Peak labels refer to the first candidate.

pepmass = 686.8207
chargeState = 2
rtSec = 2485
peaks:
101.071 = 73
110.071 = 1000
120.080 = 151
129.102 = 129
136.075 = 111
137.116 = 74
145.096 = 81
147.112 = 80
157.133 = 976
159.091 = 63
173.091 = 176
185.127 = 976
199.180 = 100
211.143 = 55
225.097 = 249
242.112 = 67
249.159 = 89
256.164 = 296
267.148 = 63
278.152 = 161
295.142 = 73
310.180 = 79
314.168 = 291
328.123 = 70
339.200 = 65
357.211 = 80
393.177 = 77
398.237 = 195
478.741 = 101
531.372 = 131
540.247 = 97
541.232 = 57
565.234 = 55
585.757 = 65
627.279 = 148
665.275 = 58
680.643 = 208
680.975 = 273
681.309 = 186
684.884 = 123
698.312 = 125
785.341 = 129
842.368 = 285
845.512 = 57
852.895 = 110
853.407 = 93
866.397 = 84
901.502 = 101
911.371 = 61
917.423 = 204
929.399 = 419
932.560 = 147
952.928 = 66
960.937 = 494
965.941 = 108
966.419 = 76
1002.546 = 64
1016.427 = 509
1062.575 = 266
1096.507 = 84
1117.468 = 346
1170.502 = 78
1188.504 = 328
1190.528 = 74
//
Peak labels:
147.11,y1 +K
278.15,y2 +M
393.18,y3 +D
540.25,y4 +F
627.28,y5 +S
698.31,y6 +A
785.34,y7 +S
842.37,y8 +G
929.40,y9 +S
1016.43,y10 +S
1117.47,y11 +T
1188.50,y12 +A
185.13,b2 +AL
256.16,b3 +A
357.21,b4 +T
129.10,y1-H2O
911.37,y9-H2O
1170.50,y12-H2O
585.76,y12-H2O^2+
339.20,b4-H2O
157.13,a2
145.10,int. AT-CO
173.09,int. AT
120.08,Imm-F
Peptide: ALATSSGSASFDMK
ID confidence: confident
Calculated mass: 1371.6340 Da
Precursor error: -5.2 ppm
Share of listed intensity explained: 50%
Bonds covered: 12 of 13
Protein: Pseudouridine-5'-phosphatase (PUDP, Q08623)
Protein positions: 110-123
Species: Homo sapiens
Measured neutral mass: 1371.627 Da

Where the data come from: Species of origin: Homo sapiens. Experimental condition: extract: whole proteome; method: triplex SILAC (light/medium/heavy), basic reversed-phase fractionation, Q Exactive; silac mix: light lenalidomide 1 uM, medium lenalidomide 10 uM, heavy DMSO; fraction: 23. The fragmentation method was HCD.